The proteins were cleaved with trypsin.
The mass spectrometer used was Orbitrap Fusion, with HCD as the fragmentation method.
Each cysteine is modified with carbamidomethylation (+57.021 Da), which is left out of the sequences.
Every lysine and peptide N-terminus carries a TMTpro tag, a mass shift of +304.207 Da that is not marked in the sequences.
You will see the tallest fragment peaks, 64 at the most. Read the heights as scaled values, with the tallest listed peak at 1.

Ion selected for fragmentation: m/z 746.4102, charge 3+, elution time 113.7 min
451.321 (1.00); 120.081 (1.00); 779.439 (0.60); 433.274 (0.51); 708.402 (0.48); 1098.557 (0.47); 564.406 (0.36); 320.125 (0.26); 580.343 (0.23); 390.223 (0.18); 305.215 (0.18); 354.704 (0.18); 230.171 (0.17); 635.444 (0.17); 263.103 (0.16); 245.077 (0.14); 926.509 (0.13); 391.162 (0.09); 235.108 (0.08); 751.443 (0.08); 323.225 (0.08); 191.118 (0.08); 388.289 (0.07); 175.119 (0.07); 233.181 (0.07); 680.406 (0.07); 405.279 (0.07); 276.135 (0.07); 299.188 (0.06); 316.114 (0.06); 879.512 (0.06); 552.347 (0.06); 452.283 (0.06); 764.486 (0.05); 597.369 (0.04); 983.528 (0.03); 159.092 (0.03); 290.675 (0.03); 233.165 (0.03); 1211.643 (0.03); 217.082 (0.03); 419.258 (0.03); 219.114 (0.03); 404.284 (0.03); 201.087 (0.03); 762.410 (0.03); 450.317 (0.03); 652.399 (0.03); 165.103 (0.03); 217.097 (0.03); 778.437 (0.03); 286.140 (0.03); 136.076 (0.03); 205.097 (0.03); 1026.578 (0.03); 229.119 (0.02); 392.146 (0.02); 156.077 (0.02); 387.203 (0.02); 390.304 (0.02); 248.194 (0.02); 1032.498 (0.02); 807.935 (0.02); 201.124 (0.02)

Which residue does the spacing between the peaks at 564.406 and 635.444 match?
That is a gap of 71.038, so it matches alanine (A) (residue mass 71.037).

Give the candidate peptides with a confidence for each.
QFQAFGDLFDEAIK
How sure: firm
Also possible: nothing close

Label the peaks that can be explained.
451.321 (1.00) [y1]; 120.081 (1.00) [imm(F)]; 779.439 (0.60) [b4]; 433.274 (0.51) [b1]; 708.402 (0.48) [b3]; 1098.557 (0.47) [b7]; 564.406 (0.36) [y2]; 320.125 (0.26) [internal FGD]; 580.343 (0.23) [b2]; 390.223 (0.18) [?]; 305.215 (0.18) [whole tag]; 354.704 (0.18) [?]; 230.171 (0.17) [?]; 635.444 (0.17) [y3]; 263.103 (0.16) [internal FD]; 245.077 (0.14) [internal DE]; 926.509 (0.13) [b5]; 391.162 (0.09) [internal AFGD]; 235.108 (0.08) [internal FD-CO]; 751.443 (0.08) [a4]; 323.225 (0.08) [?]; 191.118 (0.08) [internal AF-CO]; 388.289 (0.07) [?]; 175.119 (0.07) [?]; 233.181 (0.07) [?]; 680.406 (0.07) [a3]; 405.279 (0.07) [a1]; 276.135 (0.07) [internal FQ]; 299.188 (0.06) [?]; 316.114 (0.06) [internal DEA]; 879.512 (0.06) [y5]; 552.347 (0.06) [a2]; 452.283 (0.06) [?]; 764.486 (0.05) [y4]; 597.369 (0.04) [?]; 983.528 (0.03) [b6]; 159.092 (0.03) [?]; 290.675 (0.03) [?]; 233.165 (0.03) [?]; 1211.643 (0.03) [b8]; 217.082 (0.03) [internal DE-CO]; 419.258 (0.03) [?]; 219.114 (0.03) [internal AF]; 404.284 (0.03) [?]; 201.087 (0.03) [internal EA]; 762.410 (0.03) [b4-NH3]; 450.317 (0.03) [?]; 652.399 (0.03) [?]; 165.103 (0.03) [?]; 217.097 (0.03) [?]; 778.437 (0.03) [?]; 286.140 (0.03) [internal GDL]; 136.076 (0.03) [?]; 205.097 (0.03) [internal FG]; 1026.578 (0.03) [y6]; 229.119 (0.02) [internal DL]; 392.146 (0.02) [internal FDE]; 156.077 (0.02) [?]; 387.203 (0.02) [?]; 390.304 (0.02) [?]; 248.194 (0.02) [?]; 1032.498 (0.02) [?]; 807.935 (0.02) [?]; 201.124 (0.02) [internal DL-CO]

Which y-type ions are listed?
y1, y2, y3, y4, y5 and y6.

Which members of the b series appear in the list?
b1, b2, b3, b4, b5, b6, b7 and b8.

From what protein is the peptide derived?
Trafficking protein particle complex subunit 11 (Trappc11, D3ZHI8), residues 322 to 335.